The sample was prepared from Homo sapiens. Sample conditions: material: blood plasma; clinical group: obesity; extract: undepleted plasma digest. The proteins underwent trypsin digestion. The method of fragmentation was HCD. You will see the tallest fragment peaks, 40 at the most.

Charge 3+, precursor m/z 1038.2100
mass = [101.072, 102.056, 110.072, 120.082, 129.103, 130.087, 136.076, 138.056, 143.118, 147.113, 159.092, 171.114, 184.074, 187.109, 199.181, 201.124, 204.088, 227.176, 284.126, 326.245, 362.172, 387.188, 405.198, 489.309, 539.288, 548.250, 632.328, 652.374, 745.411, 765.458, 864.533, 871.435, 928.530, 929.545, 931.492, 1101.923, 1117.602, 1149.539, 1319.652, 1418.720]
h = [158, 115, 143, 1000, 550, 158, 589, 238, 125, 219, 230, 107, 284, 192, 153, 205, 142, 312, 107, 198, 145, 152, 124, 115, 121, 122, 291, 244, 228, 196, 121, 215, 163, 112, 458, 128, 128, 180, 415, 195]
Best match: LLVYYIVTGEQ[+0.9840]TAELVSDSVWLNIEEK - 60% / LLVYYIVTGEQTAELVSDSVWLNIEEK selected as M+1 - 40%
The extra dalton could be deamidation or an isotope peak.
Source protein: Complement C5 (C5, P01031)
Location: 540-566
Protein's organism: Homo sapiens
Measured neutral mass: 3111.608 Da
Fragment ions for the leading candidate: 102.06 Imm-E, 129.10 y1-H2O, 130.09 y1-NH3, 136.08 Imm-Y, 147.11 y1, 159.09 Imm-W, 187.11 internal VS, 199.18 a2, 201.12 internal VT, 227.18 b2, 326.25 b3, 387.19 y3-H2O, 405.20 y3, 489.31 b4, 539.29 internal LVYY, 632.33 y5, 652.37 b5, 745.41 y6, 765.46 b6, 864.53 b7, 931.49 y7, 1117.60 y9, 1319.65 y11, 1418.72 y12